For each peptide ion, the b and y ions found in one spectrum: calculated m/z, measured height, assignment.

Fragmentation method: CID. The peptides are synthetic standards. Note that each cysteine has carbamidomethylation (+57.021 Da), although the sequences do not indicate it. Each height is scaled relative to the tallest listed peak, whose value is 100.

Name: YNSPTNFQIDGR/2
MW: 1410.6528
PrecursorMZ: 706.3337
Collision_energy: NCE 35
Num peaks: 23
232.140 13 y2
278.114 24 b2
347.167 26 y3
365.146 17 b3
460.251 24 y4
462.198 2 b4
475.738 2 y8^2
524.265 40 y9^2
563.246 4 b5
567.781 75 y10^2
588.310 37 y5
624.802 7 y11^2
677.289 11 b6
735.378 26 y6
824.357 7 b7
849.421 14 y7
950.469 6 y8
952.416 7 b8
1047.522 100 y9
1065.500 9 b9
1134.554 48 y10
1180.527 13 b10
1248.597 1 y11

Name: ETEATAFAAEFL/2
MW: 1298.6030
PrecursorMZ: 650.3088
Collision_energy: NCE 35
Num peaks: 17
279.170 38 y2
408.213 23 y3
431.177 5 b4
479.250 53 y4
532.225 30 b5
550.287 100 y5
603.262 45 b6
697.356 58 y6
750.330 73 b7
768.393 35 y7
821.368 55 b8
869.440 12 y8
892.405 43 b9
940.477 8 y9
1021.447 73 b10
1168.516 23 b11
1170.568 3 y11

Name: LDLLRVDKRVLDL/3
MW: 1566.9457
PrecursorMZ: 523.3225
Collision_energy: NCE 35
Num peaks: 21
229.118 8 b2
247.129 3 y2
342.202 9 b3
372.242 50 y6^2
429.756 3 y7^2
455.286 8 b4
459.281 2 y4
477.293 2 b8^2
555.343 2 b9^2
557.341 6 y9^2
604.877 24 b10^2
611.388 2 b5
613.883 21 y10^2
615.382 3 y5
661.419 28 b11^2
670.425 99 y11^2
710.456 3 b6
718.933 60 b12^2
727.938 100 y12^2
743.477 6 y6
825.483 24 b7

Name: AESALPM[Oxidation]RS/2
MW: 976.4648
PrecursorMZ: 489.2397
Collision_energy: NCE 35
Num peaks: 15
201.087 13 b2
253.623 2 y4^2
262.151 2 y2
288.119 5 b3
359.156 5 b4
389.200 9 y7^2
409.186 3 y3
436.718 11 b8^2
453.721 19 y8^2
472.240 65 b5
506.239 100 y4
619.323 16 y5
690.360 6 y6
716.328 3 b7
777.392 27 y7

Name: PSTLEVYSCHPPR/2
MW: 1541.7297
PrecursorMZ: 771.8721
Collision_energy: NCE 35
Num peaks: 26
272.172 16 y2
286.140 2 b3
369.224 51 y3
399.224 4 b4
506.283 10 y4
508.243 2 y8^2
528.266 36 b5
572.764 2 y9^2
627.335 9 b6
629.306 7 y10^2
666.314 11 y5
679.830 15 y11^2
684.816 11 b12^2
723.346 19 y12^2
753.346 100 y6
790.398 2 b7
877.430 2 b8
916.409 65 y7
1015.478 37 y8
1037.461 2 b9
1144.520 27 y9
1174.520 57 b10
1257.604 4 y10
1271.573 6 b11
1358.652 2 y11
1368.625 5 b12

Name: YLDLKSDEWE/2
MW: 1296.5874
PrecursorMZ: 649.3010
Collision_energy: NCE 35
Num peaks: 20
277.155 22 b2
317.184 15 b5^2
334.140 23 y2
392.182 22 b3
463.182 2 y3
482.735 1 b8^2
505.266 13 b4
567.769 2 y9^2
575.774 42 b9^2
578.209 2 y4
633.361 10 b5
665.241 7 y5
720.393 4 b6
793.336 25 y6
835.420 6 b7
906.420 18 y7
964.462 51 b8
1021.447 100 y8
1134.531 3 y9
1150.542 47 b9

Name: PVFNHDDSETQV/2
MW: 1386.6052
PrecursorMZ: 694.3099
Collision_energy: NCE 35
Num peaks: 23
246.145 2 y2
344.197 1 b3
347.193 6 y3
413.180 2 b7^2
458.240 4 b4
476.235 1 y4
521.217 11 b9^2
522.715 1 y9^2
563.267 5 y5
571.741 13 b10^2
595.299 13 b5
596.249 4 y10^2
635.770 100 b11^2
645.784 11 y11^2
678.294 3 y6
710.326 3 b6
825.353 8 b7
912.385 2 b8
930.380 2 y8
1041.427 23 b9
1044.423 2 y9
1142.475 16 b10
1191.491 2 y10

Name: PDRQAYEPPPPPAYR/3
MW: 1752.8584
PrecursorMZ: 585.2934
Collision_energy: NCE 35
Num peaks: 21
350.692 6 y6^2
366.177 1 b6^2
399.219 13 y7^2
409.219 1 y3
430.698 10 b7^2
447.745 100 y8^2
479.225 21 b8^2
506.272 1 y4
512.267 1 y9^2
527.751 12 b9^2
568.284 3 b5
576.278 12 b10^2
603.325 3 y5
624.804 1 b11^2
700.378 9 y6
731.347 3 b6
771.397 1 y13^2
797.430 11 y7
860.390 42 b7
894.483 6 y8
957.442 2 b8